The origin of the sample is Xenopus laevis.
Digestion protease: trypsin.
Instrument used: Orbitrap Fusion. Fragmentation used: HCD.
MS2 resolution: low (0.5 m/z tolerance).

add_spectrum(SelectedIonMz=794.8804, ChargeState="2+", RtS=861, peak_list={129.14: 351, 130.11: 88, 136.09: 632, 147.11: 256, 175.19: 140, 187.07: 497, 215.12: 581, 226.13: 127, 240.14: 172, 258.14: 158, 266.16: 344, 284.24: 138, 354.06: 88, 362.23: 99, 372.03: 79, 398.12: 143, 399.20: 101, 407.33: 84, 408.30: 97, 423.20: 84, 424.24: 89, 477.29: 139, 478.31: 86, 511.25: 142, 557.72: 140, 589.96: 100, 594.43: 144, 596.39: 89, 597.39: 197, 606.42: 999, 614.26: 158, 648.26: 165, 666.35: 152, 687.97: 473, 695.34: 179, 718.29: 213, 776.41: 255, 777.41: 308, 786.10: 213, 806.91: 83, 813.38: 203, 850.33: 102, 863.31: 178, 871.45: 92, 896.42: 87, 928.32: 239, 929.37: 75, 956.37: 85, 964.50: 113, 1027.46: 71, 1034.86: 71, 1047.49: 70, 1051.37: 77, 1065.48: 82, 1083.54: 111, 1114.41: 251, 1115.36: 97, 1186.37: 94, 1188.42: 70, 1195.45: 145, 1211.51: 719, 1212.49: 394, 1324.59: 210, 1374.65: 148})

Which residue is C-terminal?
Residue: lysine (K).

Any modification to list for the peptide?
No.

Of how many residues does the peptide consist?
It has 14 residues.

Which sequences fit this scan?
TLYPSVDAQHDSQK - 99%

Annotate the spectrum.
| m/z | ion |
|---|---|
| 129.14 | y1-H2O |
| 136.09 | Imm-Y |
| 147.11 | y1 |
| 187.07 | a2 |
| 215.12 | b2 |
| 258.14 | y2-NH3 |
| 362.23 | y3 |
| 407.33 | y7^2+ |
| 477.29 | y4 |
| 557.72 | y10^2+ |
| 606.42 | y11^2+ |
| 614.26 | y5 |
| 687.97 | y12^2+ |
| 776.41 | b7 |
| 786.10 | parent-H2O^2+ |
| 813.38 | y7 |
| 928.32 | y8 |
| 929.37 | y8 M+1 |
| 1027.46 | y9 |
| 1114.41 | y10 |
| 1115.36 | y10 M+1 |
| 1211.51 | y11 |
| 1212.49 | y11 M+1 |
| 1374.65 | y12 |

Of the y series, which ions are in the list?
y1, y3, y4, y5, y7, y8, y9, y10, y11 and y12.

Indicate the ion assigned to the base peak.
m/z 606.42 = y11^2+; the last 11 residues (PSVDAQHDSQK), charge 2+.